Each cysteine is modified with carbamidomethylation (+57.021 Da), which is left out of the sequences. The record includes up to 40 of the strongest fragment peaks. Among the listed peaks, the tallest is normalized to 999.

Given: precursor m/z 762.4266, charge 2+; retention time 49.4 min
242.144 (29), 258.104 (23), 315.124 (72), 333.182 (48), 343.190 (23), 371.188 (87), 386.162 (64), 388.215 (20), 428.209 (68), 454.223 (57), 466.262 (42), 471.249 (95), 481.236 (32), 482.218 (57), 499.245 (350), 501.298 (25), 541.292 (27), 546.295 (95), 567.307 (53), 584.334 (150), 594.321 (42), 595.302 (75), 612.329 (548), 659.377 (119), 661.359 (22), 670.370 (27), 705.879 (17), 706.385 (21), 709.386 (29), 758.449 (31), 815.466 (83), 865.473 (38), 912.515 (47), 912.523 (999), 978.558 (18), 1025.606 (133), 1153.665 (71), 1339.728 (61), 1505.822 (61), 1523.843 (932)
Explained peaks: 333.18 y3; 546.30 y5; 659.38 y6; 758.45 y7; 815.47 y8; 912.52 y9; 1025.61 y10; 1153.67 y11; 1339.73 y13; 670.37 y13 2+; 705.88 y14 2+; 242.14 b3; 371.19 b4; 499.25 b5; 612.33 b6; 709.39 b7; 865.47 b9; 978.56 b10; 661.36 y13-H2O 2+; 481.24 b5-H2O; 482.22 b5-NH3; 594.32 b6-H2O; 595.30 b6-NH3; 584.33 a6; 1523.84 p; 386.16 int AGEQ; 428.21 int GEQL; 706.39 y14 2+ isotope
First choice: IAGEQLPGVINVSAR (near certain, 99%)
Modifications: none; Molecular formula: C66H114N20O21; Calculated monoisotopic mass: 1522.8467 Da; Precursor error: -5.3 ppm; Explained intensity: 89%; Backbone bonds with an ion: 11 of 14; Precursor neutral mass: 1522.839 Da

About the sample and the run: Digest: trypsin.